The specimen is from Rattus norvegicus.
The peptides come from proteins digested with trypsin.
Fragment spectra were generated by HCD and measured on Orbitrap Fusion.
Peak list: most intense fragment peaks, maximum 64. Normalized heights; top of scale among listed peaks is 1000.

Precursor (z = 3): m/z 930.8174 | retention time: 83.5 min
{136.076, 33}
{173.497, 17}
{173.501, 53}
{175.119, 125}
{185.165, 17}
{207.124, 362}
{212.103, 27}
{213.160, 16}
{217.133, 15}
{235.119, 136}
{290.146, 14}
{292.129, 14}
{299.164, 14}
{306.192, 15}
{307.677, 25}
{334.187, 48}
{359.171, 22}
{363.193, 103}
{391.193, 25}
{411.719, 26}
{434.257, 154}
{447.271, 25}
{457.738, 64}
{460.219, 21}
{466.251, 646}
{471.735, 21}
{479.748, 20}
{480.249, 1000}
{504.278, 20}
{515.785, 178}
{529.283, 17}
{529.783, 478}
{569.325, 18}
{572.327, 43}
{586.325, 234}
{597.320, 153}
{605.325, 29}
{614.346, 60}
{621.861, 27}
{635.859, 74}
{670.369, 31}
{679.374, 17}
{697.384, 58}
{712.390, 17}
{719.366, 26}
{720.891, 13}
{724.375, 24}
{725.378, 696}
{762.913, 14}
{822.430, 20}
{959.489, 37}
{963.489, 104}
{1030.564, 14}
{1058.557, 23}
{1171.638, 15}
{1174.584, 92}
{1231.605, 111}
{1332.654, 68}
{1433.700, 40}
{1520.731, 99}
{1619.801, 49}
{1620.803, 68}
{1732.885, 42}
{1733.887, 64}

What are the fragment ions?
175.12 is y1 +R, 290.15 is y2 +D, 391.19 is y3 +T, 504.28 is y4 +L, 605.33 is y5 +T, 719.37 is y6 +N, 963.49 is y8 +PF, 1174.58 is y10 +PN, 1231.61 is y11 +G, 1332.65 is y12 +T, 1433.70 is y13 +T, 1520.73 is y14 +S, 1619.80 is y15 +V, 1732.89 is y16 +I, 434.26 is b1 +(+304.21)-E, 597.32 is b2 +Y, 725.38 is b3 +Q, 822.43 is b4 +P, 959.49 is b5 +H, 480.25 is b5^2, 1058.56 is b6 +V, 529.78 is b6^2, 1171.64 is b7 +I, 586.33 is b7^2, 635.86 is b8^2 +V, 679.37 is b9^2 +S, 471.74 is b5-17^2, 670.37 is b9-18^2, 720.89 is b10-18^2, 569.33 is a2, 697.38 is a3, 1030.56 is a6, 185.17 is int. VI-28, 207.12 is int. PH-28, 212.10 is int. PN, 213.16 is int. VI, 235.12 is int. PH, 292.13 is int. YQ, 334.19 is int. PHV, 359.17 is int. NPF, 447.27 is int. PHVI, 460.22 is int. PFNT, 136.08 is immonium Y, 1620.80 is y15+i, 1733.89 is y16+i

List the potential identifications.
(+304.21)-EYQPHVIVSTTGPNPFNTLTDR, probability 99%